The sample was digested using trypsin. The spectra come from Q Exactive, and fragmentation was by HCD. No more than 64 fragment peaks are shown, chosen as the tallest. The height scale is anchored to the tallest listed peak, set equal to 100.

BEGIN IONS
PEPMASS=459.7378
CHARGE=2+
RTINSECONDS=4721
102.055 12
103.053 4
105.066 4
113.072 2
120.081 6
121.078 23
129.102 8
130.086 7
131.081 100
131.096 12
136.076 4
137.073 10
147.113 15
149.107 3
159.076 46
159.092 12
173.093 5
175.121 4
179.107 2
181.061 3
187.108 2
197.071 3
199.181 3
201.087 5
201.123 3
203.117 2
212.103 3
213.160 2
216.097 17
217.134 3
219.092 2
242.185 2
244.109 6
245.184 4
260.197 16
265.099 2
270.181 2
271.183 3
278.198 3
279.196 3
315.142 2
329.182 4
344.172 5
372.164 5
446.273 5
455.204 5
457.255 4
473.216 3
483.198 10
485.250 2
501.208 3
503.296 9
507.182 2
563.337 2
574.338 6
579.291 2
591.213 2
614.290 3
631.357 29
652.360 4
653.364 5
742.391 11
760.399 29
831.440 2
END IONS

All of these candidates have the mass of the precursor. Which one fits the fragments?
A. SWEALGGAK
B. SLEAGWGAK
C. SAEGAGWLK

The answer is C.

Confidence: 99%
Ions assigned:
131.081  a2
159.076  b2
631.357  y6
760.399  y7
260.197  y2
147.113  y1
159.092  immonium W
102.055  immonium E
742.391  y7-18
503.296  y4
129.102  y1-18
130.086  y1-17
244.109  internal GW
574.338  y5
173.093  internal AE-28
446.273  y3
372.164  internal GAGW
201.087  internal AE
242.185  y2-18
831.440  y8